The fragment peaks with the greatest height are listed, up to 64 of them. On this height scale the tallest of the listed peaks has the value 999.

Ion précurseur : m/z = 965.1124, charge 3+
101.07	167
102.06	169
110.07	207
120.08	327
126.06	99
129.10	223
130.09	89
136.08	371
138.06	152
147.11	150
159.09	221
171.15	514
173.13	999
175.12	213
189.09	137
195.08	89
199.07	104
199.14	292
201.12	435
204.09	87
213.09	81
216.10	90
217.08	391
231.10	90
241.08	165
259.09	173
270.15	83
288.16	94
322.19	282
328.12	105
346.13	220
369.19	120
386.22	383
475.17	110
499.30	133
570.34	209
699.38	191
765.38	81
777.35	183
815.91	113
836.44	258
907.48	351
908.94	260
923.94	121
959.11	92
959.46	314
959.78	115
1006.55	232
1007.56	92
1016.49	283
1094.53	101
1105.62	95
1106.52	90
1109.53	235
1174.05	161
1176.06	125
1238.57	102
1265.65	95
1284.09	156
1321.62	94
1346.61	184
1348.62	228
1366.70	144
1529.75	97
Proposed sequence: TVSEEEWNTGETYTC(+57.02)VVAHEALPNR as its M+1 isotope (90%)
Calculated monoisotopic mass: 2891.3032 Da
Cleavages seen: 21 of 24
Protein: Immunoglobulin heavy constant mu (IGHM, P01871)
Position in protein: 399-423
Order not fixed by the main ion series: T1-V2, G10-E11, P23-N24
Fragment matches: 102.06 (immonium E), 110.07 (immonium H), 136.08 (immonium Y), 159.09 (immonium W), 171.15 (int(VV-CO)), 173.13 (a2), 175.12 (y1), 189.09 (int(SE-CO)), 199.07 (int(SE-H2O)), 199.14 (int(VV)), 201.12 (b2), 213.09 (int(ET-H2O)), 216.10 (int(NT)), 217.08 (int(SE)), 231.10 (int(ET)), 241.08 (int(EE-H2O)), 259.09 (int(EE)), 270.15 (b3-H2O), 288.16 (b3), 328.12 (int(SEE-H2O)), 346.13 (int(SEE)), 369.19 (y3-NH3), 386.22 (y3), 475.17 (int(SEEE)), 499.30 (y4), 570.34 (y5), 699.38 (y6), 765.38 (y13²⁺), 815.91 (y14²⁺), 836.44 (y7), 907.48 (y8), 908.94 (y16²⁺), 959.11 (precursor-NH3³⁺), 959.46 (y17²⁺), 1006.55 (y9), 1016.49 (y18²⁺), 1105.62 (y10), 1109.53 (y19²⁺), 1174.05 (y20²⁺), 1238.57 (y21²⁺), 1265.65 (y11), 1346.61 (y23²⁺), 1366.70 (y12), 1529.75 (y13)

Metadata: The sample is from Homo sapiens. The study characterizes chondroitin sulfate linkage and heavy-chain cross-linkage region glycopeptides of the inter-alpha-trypsin inhibitor complex (bikunin) from human plasma, urine and cerebrospinal fluid. Tryptic glycopeptides were enriched by strong anion exchange with stepwise NaCl elution, partially depolymerized with chondroitinase ABC, and analyzed by LC-MS/MS under varying HCD conditions, including sodium adduct analysis and beta elimination. Fragmentation used: HCD.